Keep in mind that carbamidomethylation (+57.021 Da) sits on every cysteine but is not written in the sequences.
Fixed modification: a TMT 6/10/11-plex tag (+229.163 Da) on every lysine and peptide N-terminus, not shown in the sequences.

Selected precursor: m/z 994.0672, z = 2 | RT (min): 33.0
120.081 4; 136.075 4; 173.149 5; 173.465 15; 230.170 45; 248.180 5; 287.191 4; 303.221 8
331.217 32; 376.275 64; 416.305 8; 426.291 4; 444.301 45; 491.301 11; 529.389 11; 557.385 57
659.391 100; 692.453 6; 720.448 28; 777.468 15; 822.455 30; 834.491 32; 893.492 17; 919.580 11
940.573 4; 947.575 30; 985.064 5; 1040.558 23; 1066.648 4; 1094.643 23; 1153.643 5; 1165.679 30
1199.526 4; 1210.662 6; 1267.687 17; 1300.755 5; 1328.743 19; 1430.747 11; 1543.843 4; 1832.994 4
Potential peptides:
  TLLYGGIFAYPADK (0.99)
Chemical formula: C90[13C]8H149N17[15N]2O24
Matched intensity: 95%
Bonds covered: 12 of 13
Source protein: Fructose-1,6-bisphosphatase (CTHT_0042460, G0SAJ0)
Residues: 267-280
Protein's organism: Chaetomium thermophilum
Order not fixed by the main ion series: P11-A12
Assigned peaks:
120.081 4 immonium F; 136.075 4 immonium Y; 173.149 5 ?; 173.465 15 ?; 230.170 45 tag ion; 248.180 5 ?; 287.191 4 ?; 303.221 8 a1
331.217 32 b1; 376.275 64 y1; 416.305 8 a2; 426.291 4 b2-18; 444.301 45 b2; 491.301 11 y2; 529.389 11 a3; 557.385 57 b3
659.391 100 y4; 692.453 6 a4; 720.448 28 b4; 777.468 15 b5; 822.455 30 y5; 834.491 32 b6; 893.492 17 y6; 919.580 11 a7
940.573 4 ?; 947.575 30 b7; 985.064 5 p-18^2; 1040.558 23 y7; 1066.648 4 a8; 1094.643 23 b8; 1153.643 5 y8; 1165.679 30 b9
1199.526 4 ?; 1210.662 6 y9; 1267.687 17 y10; 1300.755 5 a10; 1328.743 19 b10; 1430.747 11 y11; 1543.843 4 y12; 1832.994 4 ?

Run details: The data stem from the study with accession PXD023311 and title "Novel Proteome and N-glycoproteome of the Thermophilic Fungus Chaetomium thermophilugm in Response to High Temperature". This one is from Thermochaetoides thermophila. Proteolysis: trypsin. For these measurements the instrument was Q Exactive Plus and fragmentation was done by HCD.